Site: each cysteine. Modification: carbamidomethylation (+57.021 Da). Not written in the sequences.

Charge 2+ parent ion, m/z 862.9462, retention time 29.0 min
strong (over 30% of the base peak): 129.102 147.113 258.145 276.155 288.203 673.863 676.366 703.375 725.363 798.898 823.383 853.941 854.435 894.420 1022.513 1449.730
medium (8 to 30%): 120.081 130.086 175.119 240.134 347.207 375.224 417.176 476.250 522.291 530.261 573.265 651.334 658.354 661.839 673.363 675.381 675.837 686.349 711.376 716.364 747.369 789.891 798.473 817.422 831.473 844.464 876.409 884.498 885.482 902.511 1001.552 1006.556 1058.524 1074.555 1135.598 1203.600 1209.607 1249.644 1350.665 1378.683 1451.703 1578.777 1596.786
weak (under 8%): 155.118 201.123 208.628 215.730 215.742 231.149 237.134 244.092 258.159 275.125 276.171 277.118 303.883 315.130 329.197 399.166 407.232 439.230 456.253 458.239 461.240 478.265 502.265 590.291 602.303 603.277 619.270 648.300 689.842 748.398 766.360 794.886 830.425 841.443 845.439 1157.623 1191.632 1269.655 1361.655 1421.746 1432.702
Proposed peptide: KFAENLKAGDEFVEK, near certain
Calculated monoisotopic mass: 1723.8781 Da; Error: -0.1 ppm; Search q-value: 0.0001; Taxon: Homo sapiens; Observed mass: 1723.878 Da; Order not fixed by the main ion series: none
Identified fragments:
y1 147.113
y2 276.155
y3 375.224
y4 522.291
y5 651.334
y6 766.360
y7 823.383
y8 894.420
y9 1022.513
y10 1135.598
y11 1249.644
y12 1378.683
y12^2 689.842
y14 1596.786
y14^2 798.898
b2 276.171
b3 347.207
b4 476.250
b5 590.291
b6 703.375
b7 831.473
b8 902.511
b10 1074.555
b11 1203.600
b11^2 602.303
b12 1350.665
b12^2 675.837
b13 1449.730
b14 1578.777
b14^2 789.891
y1-H2O 129.102
y1-NH3 130.086
y2-H2O 258.145
y8-H2O 876.409
y12-NH3 1361.655
b2-H2O 258.159
b3-H2O 329.197
b4-H2O 458.239
b5-NH3 573.265
b6-NH3 686.349
b7-H2O^2 407.232
b8-H2O 884.498
b8-NH3 885.482
b13-NH3 1432.702
b13-H2O^2 716.364
a6 675.381
a13 1421.746
precursor-H2O^2 853.941
precursor-NH3^2 854.435
int EN 244.092
int EF 277.118
int AEN 315.130
F immonium 120.081

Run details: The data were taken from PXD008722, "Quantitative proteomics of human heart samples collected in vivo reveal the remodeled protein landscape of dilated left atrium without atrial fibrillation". Derived from Homo sapiens. Experimental condition: material: right atrium biopsy; clinical group: mitral valve regurgitation; fraction: 12. The digest was prepared with trypsin. Acquisition: HCD on Q Exactive.